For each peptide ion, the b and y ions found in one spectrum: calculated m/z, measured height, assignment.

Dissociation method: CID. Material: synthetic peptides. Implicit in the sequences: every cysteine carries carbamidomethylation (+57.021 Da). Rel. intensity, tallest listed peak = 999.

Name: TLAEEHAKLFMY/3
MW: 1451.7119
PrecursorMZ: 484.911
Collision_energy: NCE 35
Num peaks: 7
182.08 20 y1
215.14 70 b2
519.76 20 y8^2
584.28 10 y9^2
619.80 999 y10^2
636.33 40 b11^2
676.34 30 y11^2

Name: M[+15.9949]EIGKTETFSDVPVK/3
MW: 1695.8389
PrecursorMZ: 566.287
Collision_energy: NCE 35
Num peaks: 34
246.18 40 y2
277.09 180 b2
279.17 20 y5^2
288.15 30 b5^2
322.68 30 y6^2
338.67 40 b6^2
343.23 200 y3
390.17 330 b3
396.22 120 y7^2
403.19 120 b7^2
442.30 370 y4
446.74 60 y8^2
447.19 80 b4
453.72 180 b8^2
511.26 120 y9^2
527.25 220 b9^2
557.33 999 y5
575.29 50 b5
625.83 170 y11^2
628.28 180 b11^2
644.36 669 y6
654.35 859 y12^2
676.33 70 b6
677.81 150 b12^2
710.89 669 y13^2
726.34 100 b13^2
775.87 250 b14^2
791.43 410 y7
805.38 120 b7
892.48 130 y8
906.42 100 b8
1021.52 20 y9
1053.49 30 b9
1122.57 20 y10

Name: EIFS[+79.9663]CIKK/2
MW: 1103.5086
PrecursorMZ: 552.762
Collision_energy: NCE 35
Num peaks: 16
243.13 509 b2
275.21 220 y2
358.16 320 y5^2
388.29 230 y3
390.20 140 b3
431.70 569 y6^2
479.71 619 b7^2
488.24 999 y7^2
548.32 30 y4
557.20 20 b4
715.32 719 y5
717.23 400 b5
830.32 280 b6
862.39 859 y6
958.41 699 b7
975.47 529 y7